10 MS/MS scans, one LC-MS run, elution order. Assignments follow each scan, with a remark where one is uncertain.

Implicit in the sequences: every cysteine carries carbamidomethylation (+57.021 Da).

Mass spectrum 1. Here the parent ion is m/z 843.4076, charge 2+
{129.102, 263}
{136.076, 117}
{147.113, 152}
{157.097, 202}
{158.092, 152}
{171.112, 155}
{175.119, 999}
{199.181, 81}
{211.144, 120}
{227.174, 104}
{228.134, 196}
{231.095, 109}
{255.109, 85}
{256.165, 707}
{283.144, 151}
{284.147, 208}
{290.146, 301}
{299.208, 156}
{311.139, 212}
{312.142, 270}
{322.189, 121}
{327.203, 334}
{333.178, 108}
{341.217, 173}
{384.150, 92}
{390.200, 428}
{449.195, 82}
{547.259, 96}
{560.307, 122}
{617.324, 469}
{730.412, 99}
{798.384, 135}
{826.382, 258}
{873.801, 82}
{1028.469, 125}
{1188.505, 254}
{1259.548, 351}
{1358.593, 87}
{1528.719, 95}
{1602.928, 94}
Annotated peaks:
m/z 129.102: a2
m/z 157.097: b2
m/z 158.092: y1-NH3
m/z 171.112: internal-VA
m/z 175.119: y1
m/z 231.095: internal-TE
m/z 256.165: b3
m/z 299.208: a4
m/z 327.203: b4
m/z 341.217: internal-VAVA
m/z 798.384: y7
m/z 1028.469: y9
m/z 1188.505: y10
m/z 1259.548: y11
m/z 1528.719: y14
Suggested sequence: GVVAVACTEAQSHAER with an M+1 precursor
Probability: 99%
Modifications: only the fixed ones; Theoretical neutral mass: 1683.7999 Da

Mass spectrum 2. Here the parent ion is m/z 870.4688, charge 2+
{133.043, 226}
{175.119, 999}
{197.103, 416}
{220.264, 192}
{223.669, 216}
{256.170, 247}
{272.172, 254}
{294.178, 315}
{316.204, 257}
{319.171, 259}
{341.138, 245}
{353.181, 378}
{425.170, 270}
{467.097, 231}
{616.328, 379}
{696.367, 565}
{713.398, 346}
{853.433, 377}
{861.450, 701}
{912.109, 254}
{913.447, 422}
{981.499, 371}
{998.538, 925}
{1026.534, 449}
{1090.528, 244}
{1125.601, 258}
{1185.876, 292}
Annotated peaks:
m/z 175.119: y1
m/z 197.103: b2-NH3
m/z 319.171: y3
m/z 696.367: y7-NH3
m/z 713.398: y7
m/z 861.450: precursor-NH3^2
m/z 913.447: b10
m/z 998.538: a11
m/z 1026.534: b11
m/z 1125.601: y12
Suggested sequence: RGLESAGGGQLPPVTSGR with an M+1 precursor
Probability: 90%
Modifications: none; Theoretical neutral mass: 1737.9122 Da

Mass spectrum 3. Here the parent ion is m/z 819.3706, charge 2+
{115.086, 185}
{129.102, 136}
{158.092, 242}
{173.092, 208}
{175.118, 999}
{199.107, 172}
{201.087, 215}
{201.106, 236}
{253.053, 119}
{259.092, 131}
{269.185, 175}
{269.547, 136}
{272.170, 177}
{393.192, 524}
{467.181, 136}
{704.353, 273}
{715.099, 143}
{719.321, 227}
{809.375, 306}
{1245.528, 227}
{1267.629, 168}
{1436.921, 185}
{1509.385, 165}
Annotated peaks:
m/z 158.092: y1-NH3
m/z 173.092: a2
m/z 175.118: y1
m/z 201.087: b2
m/z 393.192: y3
m/z 719.321: y12^2
m/z 809.375: y7
m/z 1245.528: b11
Suggested sequence: AEPMREDSITDMSR
Probability: 80%

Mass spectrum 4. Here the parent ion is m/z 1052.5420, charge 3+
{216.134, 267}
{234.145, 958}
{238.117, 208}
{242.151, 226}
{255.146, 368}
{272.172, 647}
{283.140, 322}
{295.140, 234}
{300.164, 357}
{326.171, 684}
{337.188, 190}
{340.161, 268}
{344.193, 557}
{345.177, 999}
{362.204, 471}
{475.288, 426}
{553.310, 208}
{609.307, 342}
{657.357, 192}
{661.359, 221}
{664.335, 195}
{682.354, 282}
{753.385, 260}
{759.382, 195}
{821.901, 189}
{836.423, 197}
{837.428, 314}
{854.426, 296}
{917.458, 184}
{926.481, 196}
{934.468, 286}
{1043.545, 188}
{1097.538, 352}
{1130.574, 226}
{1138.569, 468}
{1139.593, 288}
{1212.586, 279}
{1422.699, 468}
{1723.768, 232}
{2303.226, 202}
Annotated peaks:
m/z 216.134: y2-H2O
m/z 234.145: y2
m/z 242.151: internal-LQ
m/z 272.172: a3
m/z 283.140: b3-NH3
m/z 300.164: b3
m/z 326.171: internal-PVE
m/z 340.161: b4-NH3
m/z 344.193: y3-H2O
m/z 345.177: y3-NH3
m/z 362.204: y3
m/z 475.288: y4
m/z 553.310: b6
m/z 661.359: y5
m/z 664.335: b7-H2O
m/z 682.354: b7
m/z 753.385: b8
m/z 836.423: b9-H2O
m/z 837.428: b9-H2O+i
m/z 854.426: b9
m/z 934.468: b10-NH3
m/z 1138.569: b21^2
Suggested sequence: KGNGPVEATPIDISHRDPIYDFAWLQSK with an M+1 precursor
Probability: 90%
Modifications: none; Theoretical neutral mass: 3153.5883 Da

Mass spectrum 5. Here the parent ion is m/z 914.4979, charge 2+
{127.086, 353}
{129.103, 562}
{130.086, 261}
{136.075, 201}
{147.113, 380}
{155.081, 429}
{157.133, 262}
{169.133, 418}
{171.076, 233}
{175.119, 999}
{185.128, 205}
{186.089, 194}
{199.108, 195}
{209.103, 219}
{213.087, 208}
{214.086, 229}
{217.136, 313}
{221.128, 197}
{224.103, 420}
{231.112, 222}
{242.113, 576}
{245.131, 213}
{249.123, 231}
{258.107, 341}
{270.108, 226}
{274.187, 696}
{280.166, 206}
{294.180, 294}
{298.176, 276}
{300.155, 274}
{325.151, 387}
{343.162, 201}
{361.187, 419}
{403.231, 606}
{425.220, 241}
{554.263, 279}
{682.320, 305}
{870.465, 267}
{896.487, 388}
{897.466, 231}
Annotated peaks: none
Suggested sequence: no reliable match

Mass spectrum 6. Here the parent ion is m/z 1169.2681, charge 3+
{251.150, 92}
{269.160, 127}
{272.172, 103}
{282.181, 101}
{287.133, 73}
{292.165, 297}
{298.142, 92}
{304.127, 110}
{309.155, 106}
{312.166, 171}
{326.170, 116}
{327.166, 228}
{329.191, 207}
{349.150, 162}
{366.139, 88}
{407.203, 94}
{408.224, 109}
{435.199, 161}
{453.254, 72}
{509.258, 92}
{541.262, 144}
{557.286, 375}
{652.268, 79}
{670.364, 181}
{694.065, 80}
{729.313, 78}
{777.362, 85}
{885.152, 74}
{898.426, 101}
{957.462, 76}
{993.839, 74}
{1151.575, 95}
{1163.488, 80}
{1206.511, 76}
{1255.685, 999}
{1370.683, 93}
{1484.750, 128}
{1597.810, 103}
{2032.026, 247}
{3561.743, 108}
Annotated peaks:
m/z 251.150: internal-HL
m/z 287.133: internal-ASGA
m/z 292.165: internal-YK
m/z 298.142: internal-PEA
m/z 312.166: y3-NH3
m/z 326.170: internal-VPE
m/z 327.166: internal-PASA
m/z 329.191: y3
m/z 349.150: b3
m/z 435.199: internal-PEAH
m/z 509.258: b10^2
m/z 541.262: internal-PASAVD
m/z 557.286: y5
m/z 670.364: y6
m/z 1255.685: y11
m/z 1484.750: y13
m/z 2032.026: y18
Suggested sequence: ANYKPASAVDASGAAVPEAHLNDPELFVLPMPGR with an M+1 precursor
Probability: 90%
Modifications: none; Theoretical neutral mass: 3503.7507 Da

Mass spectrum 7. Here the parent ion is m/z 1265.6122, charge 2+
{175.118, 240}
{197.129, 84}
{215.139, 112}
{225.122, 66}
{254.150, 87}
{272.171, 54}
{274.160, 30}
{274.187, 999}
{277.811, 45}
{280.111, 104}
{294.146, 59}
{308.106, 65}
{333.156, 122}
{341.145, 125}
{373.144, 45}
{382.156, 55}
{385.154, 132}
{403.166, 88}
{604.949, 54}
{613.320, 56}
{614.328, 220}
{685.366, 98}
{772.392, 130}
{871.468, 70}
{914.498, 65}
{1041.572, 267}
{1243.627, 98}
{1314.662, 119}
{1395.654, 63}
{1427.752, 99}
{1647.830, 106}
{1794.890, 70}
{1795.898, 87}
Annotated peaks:
m/z 175.118: y1
m/z 215.139: a2
m/z 225.122: b2-H2O
m/z 274.187: y2
m/z 280.111: internal-CF-CO
m/z 308.106: internal-CF
m/z 333.156: internal-FGQ
m/z 341.145: internal-PAGD
m/z 385.154: b3-H2O
m/z 403.166: b3
m/z 613.320: y13-H2O^2
m/z 614.328: y6
m/z 685.366: y7
m/z 772.392: y8
m/z 871.468: y9
m/z 1041.572: y11
m/z 1243.627: y13
m/z 1314.662: y14
m/z 1427.752: y15
m/z 1647.830: y17
m/z 1794.890: y18
m/z 1795.898: y18+i
Suggested sequence: ELCFGQFGYLASDGIVSAPAGDVR with an M+1 precursor
Probability: 98%
Modifications: only the fixed ones; Theoretical neutral mass: 2528.2006 Da

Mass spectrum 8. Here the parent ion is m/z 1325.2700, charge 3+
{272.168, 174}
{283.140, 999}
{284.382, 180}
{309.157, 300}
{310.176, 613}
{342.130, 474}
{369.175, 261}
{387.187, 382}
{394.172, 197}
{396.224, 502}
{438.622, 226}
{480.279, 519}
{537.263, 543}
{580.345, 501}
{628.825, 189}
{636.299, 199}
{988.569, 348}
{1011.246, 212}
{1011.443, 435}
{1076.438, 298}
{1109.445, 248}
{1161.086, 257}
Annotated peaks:
m/z 283.140: internal-PGQ
m/z 309.157: internal-PPN
m/z 310.176: y2
m/z 342.130: internal-DPE
m/z 369.175: b3-H2O
m/z 387.187: b3
m/z 396.224: internal-PGQL
m/z 480.279: y4
m/z 537.263: internal-PPNLD
m/z 580.345: internal-PGQLLA
m/z 988.569: y9
Suggested sequence: EKEPQPPNLDFEMDPEDEEM[+15.9949]YFQEPGQLLAVYK with an M+2 precursor
Probability: 25%
Next best: EKEPQPPNLDFEM[+15.9949]DPEDEEMYFQEPGQLLAVYK with an M+2 precursor [20%]; EKEPQPPN[+0.9840]LDFEM[+15.9949]DPEDEEMYFQEPGQLLAVYK with an M+1 precursor [10%]

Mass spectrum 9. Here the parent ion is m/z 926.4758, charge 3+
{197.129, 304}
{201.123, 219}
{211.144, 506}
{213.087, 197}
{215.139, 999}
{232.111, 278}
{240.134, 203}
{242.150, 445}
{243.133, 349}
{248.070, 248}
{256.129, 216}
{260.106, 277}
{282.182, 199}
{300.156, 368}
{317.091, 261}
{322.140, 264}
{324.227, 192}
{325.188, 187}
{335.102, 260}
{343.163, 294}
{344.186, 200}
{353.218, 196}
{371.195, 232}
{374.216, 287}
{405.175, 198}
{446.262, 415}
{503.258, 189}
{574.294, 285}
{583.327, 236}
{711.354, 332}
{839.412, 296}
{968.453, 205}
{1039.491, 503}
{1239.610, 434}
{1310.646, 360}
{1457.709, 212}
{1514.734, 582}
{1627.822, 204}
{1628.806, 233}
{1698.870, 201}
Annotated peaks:
m/z 197.129: b2-H2O
m/z 201.123: internal-SL
m/z 215.139: b2
m/z 242.150: internal-GLA
m/z 243.133: internal-LE
m/z 300.156: internal-LEG
m/z 322.140: internal-TGY
m/z 344.186: b3
m/z 371.195: internal-EGLA
m/z 374.216: y3
m/z 503.258: y4
m/z 574.294: y5
m/z 711.354: y6
m/z 839.412: y7
m/z 968.453: y8
m/z 1039.491: y9
m/z 1239.610: y11
m/z 1310.646: y12
m/z 1457.709: y13
m/z 1514.734: y14
m/z 1627.822: y15
m/z 1698.870: y16
Suggested sequence: TLETGYLEGLALGFASLAEQHAEAQR with an M+2 precursor
Probability: 99%
Modifications: none; Theoretical neutral mass: 2774.3875 Da

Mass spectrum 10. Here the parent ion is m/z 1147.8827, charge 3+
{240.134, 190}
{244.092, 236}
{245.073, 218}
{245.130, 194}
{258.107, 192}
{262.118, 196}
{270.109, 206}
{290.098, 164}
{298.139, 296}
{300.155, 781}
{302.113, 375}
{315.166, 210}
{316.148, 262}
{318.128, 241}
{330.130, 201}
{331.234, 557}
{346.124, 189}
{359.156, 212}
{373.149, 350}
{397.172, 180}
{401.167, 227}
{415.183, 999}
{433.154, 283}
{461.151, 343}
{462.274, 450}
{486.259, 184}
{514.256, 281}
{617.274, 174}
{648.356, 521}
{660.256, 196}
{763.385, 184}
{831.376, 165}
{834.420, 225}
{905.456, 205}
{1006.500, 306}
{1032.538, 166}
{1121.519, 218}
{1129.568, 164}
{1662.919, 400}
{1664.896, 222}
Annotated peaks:
m/z 244.092: internal-EN
m/z 245.130: internal-ML
m/z 258.107: internal-AAD
m/z 262.118: internal-NF
m/z 298.139: internal-VDT-H2O
m/z 300.155: b3
m/z 302.113: internal-DW
m/z 315.166: internal-LSN
m/z 316.148: internal-VDT
m/z 318.128: internal-WM
m/z 330.130: internal-DVD
m/z 331.234: y3
m/z 346.124: internal-TDE
m/z 359.156: internal-DTAA
m/z 373.149: internal-ADW
m/z 397.172: b4-H2O
m/z 401.167: internal-ADVD
m/z 415.183: b4
m/z 433.154: internal-DWM
m/z 461.151: internal-DTDE
m/z 462.274: y4
m/z 486.259: a5
m/z 514.256: b5
m/z 648.356: y5
m/z 763.385: y6
m/z 834.420: y7
m/z 905.456: y8
m/z 1006.500: y9
m/z 1121.519: y10
Suggested sequence: DLADVDTDELKESLSNLAENFDTAADWMLAK with an M+1 precursor
Probability: 80%
Next best: DLADVDTDELKESLSN[+0.9840]LAENFDTAADWMLAK [5%]
The extra dalton could be deamidation or an isotope peak.

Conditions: The sample originates from Chlamydomonas reinhardtii. The study characterises the ciliary glycocalyx of Chlamydomonas reinhardtii, whose main component is the mucin-like glycoprotein FMG1B, using cryo-EM, cryo-ET and proteomics, and compares wild type with fmg1b and fmg1a-fmg1b mutants. The runs deposited here are in-source CID LC-MS/MS analyses of isolated cilia from the wild-type strain, used to identify N-glycosites of FMG1B. Isolated cilia lysed in Tris/SDS buffer with sonication, 60 µg protein digested with trypsin and desalted; nano-LC on a 50 cm C18 column, Q Exactive HF, in-source collision-induced dissociation MS/MS for N-glycopeptide identification. Experimental condition: strain: M32; genotype: wild type; material: isolated cilia. Protease used: trypsin. The instrument was Q Exactive HF, and the fragmentation method was HCD.